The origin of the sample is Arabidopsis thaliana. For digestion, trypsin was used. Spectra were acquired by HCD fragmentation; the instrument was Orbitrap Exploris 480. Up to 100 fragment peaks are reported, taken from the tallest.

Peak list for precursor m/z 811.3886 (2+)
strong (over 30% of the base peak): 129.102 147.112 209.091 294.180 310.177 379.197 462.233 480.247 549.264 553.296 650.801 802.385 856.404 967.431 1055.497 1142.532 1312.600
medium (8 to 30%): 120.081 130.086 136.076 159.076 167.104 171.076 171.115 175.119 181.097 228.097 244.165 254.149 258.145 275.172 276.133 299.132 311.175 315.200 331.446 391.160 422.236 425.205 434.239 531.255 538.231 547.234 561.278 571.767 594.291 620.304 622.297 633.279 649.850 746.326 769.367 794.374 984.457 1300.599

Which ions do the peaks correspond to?
147.112 y1 +K; 310.177 y2 +Y; 425.205 y3 +D; 553.296 y4 +K; 769.367 y6 +TD; 856.404 y7 +S; 984.457 y8 +Q; 1055.497 y9 +A; 1142.532 y10 +S; 571.767 y10^2+; 622.297 y11^2+ +T; 1300.599 y12 +G; 650.801 y12^2+; 209.091 b2 +[Gln->pyro-Glu]-QP; 379.197 b4 +IG; 480.247 b5 +T; 1312.600 b13; 129.102 y1-H2O; 130.086 y1-NH3; 967.431 y8-NH3; 462.233 b5-H2O; 549.264 b6-H2O; 620.304 b7-H2O; 181.097 a2; 294.180 a3; 802.385 p-H2O^2+; 159.076 GT internal; 136.076 imm(Y)

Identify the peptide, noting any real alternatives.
{"[Gln->pyro-Glu]-QPIGTSAQSTDKDYK": "99%"}

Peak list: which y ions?
y1, y2, y3, y4, y6, y7, y8, y9, y10, y11 and y12.

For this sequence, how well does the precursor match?
-0.3 ppm, based on a calculated m/z of 811.3888.

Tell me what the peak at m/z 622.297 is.
Identity of m/z 622.297: y11^2+ - the last 11 residues (TSAQSTDKDYK), charge 2+.